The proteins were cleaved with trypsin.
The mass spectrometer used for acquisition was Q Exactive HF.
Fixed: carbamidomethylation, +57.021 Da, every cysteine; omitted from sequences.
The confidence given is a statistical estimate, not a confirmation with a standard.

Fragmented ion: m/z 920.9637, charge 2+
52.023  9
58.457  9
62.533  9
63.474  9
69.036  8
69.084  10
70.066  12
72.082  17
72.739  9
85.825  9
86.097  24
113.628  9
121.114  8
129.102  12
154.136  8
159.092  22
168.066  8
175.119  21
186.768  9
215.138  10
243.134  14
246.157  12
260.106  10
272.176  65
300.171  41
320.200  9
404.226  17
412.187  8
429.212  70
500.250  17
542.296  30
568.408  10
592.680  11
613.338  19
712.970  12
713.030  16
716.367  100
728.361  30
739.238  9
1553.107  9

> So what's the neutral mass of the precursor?
First m/z − 1.00728, then × 2: 1839.913 Da.

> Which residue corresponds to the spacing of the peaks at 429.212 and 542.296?
The gap is 113.084, which matches leucine or isoleucine (L/I), residue mass 113.084.

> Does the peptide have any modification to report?
The answer is no.

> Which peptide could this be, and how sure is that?
1. WIELADPNSVPSQGTAR | 0.99

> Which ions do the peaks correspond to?
70.066  immonium P
72.082  immonium V
86.097  immonium L/I
159.092  immonium W
175.119  y1
215.138  internal IE-28
243.134  internal IE
246.157  y2
272.176  a2
300.171  b2
404.226  y4
429.212  b3
500.250  y10-17^2
542.296  b4
613.338  b5
716.367  y7
728.361  b6